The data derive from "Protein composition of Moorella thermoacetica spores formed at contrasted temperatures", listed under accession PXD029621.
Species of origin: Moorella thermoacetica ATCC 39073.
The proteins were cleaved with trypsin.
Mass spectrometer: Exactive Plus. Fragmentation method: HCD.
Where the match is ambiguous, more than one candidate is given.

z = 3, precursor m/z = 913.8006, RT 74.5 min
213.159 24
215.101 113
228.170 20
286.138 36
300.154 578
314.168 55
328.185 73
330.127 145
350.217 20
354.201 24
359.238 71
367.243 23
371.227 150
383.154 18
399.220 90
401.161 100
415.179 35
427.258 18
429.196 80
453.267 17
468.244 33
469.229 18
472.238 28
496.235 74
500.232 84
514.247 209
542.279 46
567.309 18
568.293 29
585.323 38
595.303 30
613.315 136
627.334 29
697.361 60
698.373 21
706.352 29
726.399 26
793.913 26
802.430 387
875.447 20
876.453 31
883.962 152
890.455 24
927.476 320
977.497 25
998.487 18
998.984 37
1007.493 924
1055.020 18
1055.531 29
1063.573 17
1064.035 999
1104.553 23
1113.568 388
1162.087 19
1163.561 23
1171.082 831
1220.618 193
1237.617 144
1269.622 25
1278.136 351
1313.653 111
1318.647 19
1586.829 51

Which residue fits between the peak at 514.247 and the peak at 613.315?
Observed difference: 99.068. Matching residue: valine (V). Residue mass: 99.068.

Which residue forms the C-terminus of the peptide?
Arginine, i.e. R.

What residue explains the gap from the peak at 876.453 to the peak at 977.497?
Gap of 101.044 observed, consistent with residue mass 101.048 for threonine (T).

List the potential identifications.
LADVDVIC[+57.0215]SYPIRPYTGIMSELAR (secure, 99%)

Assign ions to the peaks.
213.159 → int(VI)
215.101 → int(DV)
286.138 → int(ADV)
300.154 → b3
314.168 → int(VDV)
328.185 → int(DVI)
330.127 → int(DVD)
359.238 → y3
367.243 → int(PIR)
371.227 → a4
399.220 → b4
401.161 → int(ADVD)
429.196 → int(DVDV)
496.235 → b5-H2O
514.247 → b5
585.323 → a6
595.303 → b6-H2O
613.315 → b6
697.361 → y12++
706.352 → y6
726.399 → b7
793.913 → y14-NH3++
802.430 → y14++
875.447 → y15-NH3++
876.453 → y8
883.962 → y15++
927.476 → y16++
977.497 → y9
998.487 → y17-H2O++
998.984 → y17-NH3++
1007.493 → y17++
1055.020 → y18-H2O++
1055.531 → y18-H2O++ iso1
1064.035 → y18++
1104.553 → y19-H2O++
1113.568 → y19++
1171.082 → y20++
1220.618 → y21++
1237.617 → y11
1269.622 → y22-NH3++
1278.136 → y22++
1313.653 → y23++
1586.829 → y14-NH3

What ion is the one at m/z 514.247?
The peak at m/z 514.247 comes from b5, that is, the first 5 residues (LADVD), charge 1+.

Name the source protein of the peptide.
Oxalate oxidoreductase subunit alpha (Moth_1592, Q2RI41), residues 19 to 42 (other genes whose proteins hold it: 1).

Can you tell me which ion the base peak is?
Ion y18++ is the peak at m/z 1064.035: the last 18 residues (ICSYPIRPYTGIMSELAR), charge 2+.

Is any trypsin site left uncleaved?
The peptide contains none.